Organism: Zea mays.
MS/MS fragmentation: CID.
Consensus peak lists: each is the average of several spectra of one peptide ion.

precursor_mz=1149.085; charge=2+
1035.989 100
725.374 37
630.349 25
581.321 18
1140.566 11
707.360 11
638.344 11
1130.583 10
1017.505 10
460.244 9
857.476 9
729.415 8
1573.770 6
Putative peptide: LLPEGAGSPMDVLC(+57.02)QVGLDGIR 90%
Molecular formula: C98H165N27O32S2
Bonds covered: 10 of 21
Order not fixed by the main ion series: P3-A6, P9-V12, G17-L18, D19-R22
Annotation:
* 460.244 = y4+
* 630.349 = y6+
* 729.415 = y7+
* 857.476 = y8+
* 1017.505 = y9+
* 1130.583 = y10+
* 1035.989 = y20++
* 581.321 = b6+
* 638.344 = b7+
* 725.374 = b8+
* 707.360 = b8-H2O+
* 1140.566 = prec-NH3++